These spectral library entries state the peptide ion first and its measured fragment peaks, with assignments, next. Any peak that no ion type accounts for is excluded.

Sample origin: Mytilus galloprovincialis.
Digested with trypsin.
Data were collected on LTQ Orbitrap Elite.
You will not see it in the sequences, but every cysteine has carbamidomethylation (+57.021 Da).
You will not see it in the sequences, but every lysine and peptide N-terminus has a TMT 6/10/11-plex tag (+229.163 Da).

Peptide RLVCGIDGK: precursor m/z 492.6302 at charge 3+
133.04 116 <Imm-C(cam)>
230.17 999 <intact tag>
376.28 396 <y1>
379.73 46 <b4++>
386.27 65 <b1>
433.30 614 <y2>
482.33 248 <b2-NH3>
548.32 578 <y3>
581.40 294 <b3-NH3>
718.43 176 <y5>
741.43 85 <b4-NH3>
798.45 254 <b5-NH3>
815.48 260 <b5>
900.56 251 <a6>
928.56 54 <b6>
1043.59 318 <b7>
Confidence: 0.99

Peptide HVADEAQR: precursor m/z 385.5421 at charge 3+
101.07 21 <Imm-Q>
102.05 46 <Imm-E>
112.09 32 <Imm-R-NH3>
158.09 36 <y1-NH3>
159.08 16 <internal AD-CO>
175.12 205 <y1>
184.12 14 <b1++>
187.07 19 <internal AD>
200.10 27 <internal AQ>
217.08 26 <internal DE-CO>
230.17 451 <intact tag>
245.08 61 <internal DE>
286.15 85 <y2-NH3>
303.18 53 <y2>
316.11 48 <internal ADE>
339.23 254 <a1>
357.19 30 <y3-NH3>
367.23 999 <b1>
374.21 159 <y3>
387.15 16 <internal ADEA>
438.30 21 <a2>
466.30 89 <b2>
485.25 47 <y4-H2O>
503.26 211 <y4>
537.34 13 <b3>
601.26 19 <y5-NH3>
618.28 316 <y5>
652.36 46 <b4>
689.32 223 <y6>
Confidence: 0.99

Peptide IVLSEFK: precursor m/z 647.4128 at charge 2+
120.08 122 <Imm-F>
230.17 999 <intact tag>
315.26 247 <a1>
343.25 426 <b1>
376.28 215 <y1>
414.33 51 <a2>
442.32 239 <b2>
523.34 159 <y2>
555.41 127 <b3>
642.44 88 <b4>
652.39 69 <y3>
739.42 227 <y4>
743.49 37 <a5>
771.48 134 <b5>
852.51 250 <y5>
951.58 206 <y6>
Confidence: 0.90
Also possible: LVISEFK [0.05]

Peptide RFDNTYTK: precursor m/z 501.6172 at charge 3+
120.08 107 <Imm-F>
136.08 616 <Imm-Y>
230.17 999 <intact tag>
324.69 77 <b3++>
376.28 466 <y1>
386.27 87 <b1>
477.32 950 <y2>
516.31 178 <b2-NH3>
631.34 524 <b3-NH3>
640.38 508 <y3>
648.36 167 <b3>
745.38 236 <b4-NH3>
855.47 204 <y5>
1026.52 124 <b6>
Confidence: 0.99

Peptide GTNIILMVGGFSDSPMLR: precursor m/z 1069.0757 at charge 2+
120.08 126 <Imm-F>
175.12 208 <y1>
230.17 313 <intact tag>
388.24 96 <b2>
402.22 96 <y3-NH3>
502.28 324 <b3>
516.30 109 <y4>
587.37 419 <a4>
603.33 999 <y5>
615.37 476 <b4>
728.45 359 <b5>
841.54 360 <b6>
1066.50 274 <y10>
1296.60 356 <y12>
1409.68 490 <y13>
1522.77 301 <y14>
Confidence: 0.99